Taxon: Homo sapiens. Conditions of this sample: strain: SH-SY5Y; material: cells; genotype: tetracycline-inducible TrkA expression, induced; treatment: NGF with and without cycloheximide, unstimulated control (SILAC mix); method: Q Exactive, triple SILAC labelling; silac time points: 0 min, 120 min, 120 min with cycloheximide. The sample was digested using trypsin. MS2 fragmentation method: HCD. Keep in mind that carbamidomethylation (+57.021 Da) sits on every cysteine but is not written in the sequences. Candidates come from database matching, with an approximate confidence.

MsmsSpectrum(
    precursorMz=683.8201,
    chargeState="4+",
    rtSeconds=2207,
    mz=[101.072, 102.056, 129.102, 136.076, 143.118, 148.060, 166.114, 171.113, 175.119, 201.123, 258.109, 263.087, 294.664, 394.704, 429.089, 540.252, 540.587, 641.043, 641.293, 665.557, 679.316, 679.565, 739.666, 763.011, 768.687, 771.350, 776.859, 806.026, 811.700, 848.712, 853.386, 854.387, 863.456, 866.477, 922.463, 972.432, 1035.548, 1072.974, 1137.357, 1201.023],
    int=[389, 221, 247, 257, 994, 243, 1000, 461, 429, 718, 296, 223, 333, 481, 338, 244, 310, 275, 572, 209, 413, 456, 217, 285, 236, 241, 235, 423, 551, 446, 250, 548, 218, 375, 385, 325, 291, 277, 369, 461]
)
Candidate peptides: {"GLQEAAEERESAREEEEAEQERR picked at isotope +1": "90%"}
Molecular formula: C107H175N37O47
Calculated monoisotopic mass: 2730.2441 Da
Bond coverage: 8 of 22
Protein: Neurosecretory protein VGF (VGF, O15240)
Assignments:
101.072  imm(Q)
102.056  imm(E)
143.118  a2
166.114  y2++
171.113  b2
175.119  y1
258.109  internal-QE
294.664  y4++
394.704  y6++
540.252  y13+++
540.587  y13+++ iso1
641.043  y21++++
641.293  y21++++ iso1
679.316  parent-NH3++++
679.565  parent-NH3++++ iso1
768.687  y19+++
811.700  y20+++
854.387  y21+++
972.432  b17++
1072.974  y17-NH3++
1201.023  b21++